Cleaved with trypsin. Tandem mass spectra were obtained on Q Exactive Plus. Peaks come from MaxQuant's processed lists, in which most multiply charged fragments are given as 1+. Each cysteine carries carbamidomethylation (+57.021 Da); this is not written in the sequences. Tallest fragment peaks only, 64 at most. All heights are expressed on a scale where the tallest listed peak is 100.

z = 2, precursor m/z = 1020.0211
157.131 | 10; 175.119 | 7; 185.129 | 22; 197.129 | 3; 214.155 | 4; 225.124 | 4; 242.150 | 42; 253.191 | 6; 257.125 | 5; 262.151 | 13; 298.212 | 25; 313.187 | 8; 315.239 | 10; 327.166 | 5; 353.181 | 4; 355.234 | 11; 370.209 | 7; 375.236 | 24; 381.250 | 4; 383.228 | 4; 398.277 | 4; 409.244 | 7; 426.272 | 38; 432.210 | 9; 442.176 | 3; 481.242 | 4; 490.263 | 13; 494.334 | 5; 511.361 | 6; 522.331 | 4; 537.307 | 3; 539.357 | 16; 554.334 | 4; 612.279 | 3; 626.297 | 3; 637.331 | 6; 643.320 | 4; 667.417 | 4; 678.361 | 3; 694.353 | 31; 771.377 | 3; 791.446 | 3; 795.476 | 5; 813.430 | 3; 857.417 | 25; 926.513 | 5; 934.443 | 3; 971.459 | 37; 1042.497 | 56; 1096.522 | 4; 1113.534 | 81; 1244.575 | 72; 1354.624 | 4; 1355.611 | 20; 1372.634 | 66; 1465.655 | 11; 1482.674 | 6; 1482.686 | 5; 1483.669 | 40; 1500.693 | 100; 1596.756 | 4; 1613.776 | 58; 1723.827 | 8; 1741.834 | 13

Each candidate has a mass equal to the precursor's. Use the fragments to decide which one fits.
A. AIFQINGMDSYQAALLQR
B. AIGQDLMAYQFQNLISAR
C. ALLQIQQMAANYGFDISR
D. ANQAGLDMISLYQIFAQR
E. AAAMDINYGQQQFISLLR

Answer: C

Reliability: 99%
Peak labels:
- 157.13: a2
- 175.12: y1
- 185.13: b2
- 214.16: int. LQ-CO
- 242.15: int. LQ
- 257.13: int. QQ
- 262.15: y2
- 298.21: b3
- 355.23: int. LLQ
- 370.21: int. QIQ
- 375.24: y3
- 398.28: a4
- 409.24: b4-NH3
- 426.27: b4
- 490.26: y4
- 511.36: a5
- 522.33: b5-NH3
- 539.36: b5
- 637.33: y5
- 667.42: b6
- 694.35: y6
- 795.48: b7
- 857.42: y7
- 926.51: b8
- 971.46: y8
- 1042.50: y9
- 1113.53: y10
- 1244.58: y11
- 1354.62: y12-H2O
- 1355.61: y12-NH3
- 1372.63: y12
- 1482.67: y13-H2O
- 1483.67: y13-NH3
- 1500.69: y13
- 1596.76: y14-NH3
- 1613.78: y14
- 1723.83: y15-H2O
- 1741.83: y15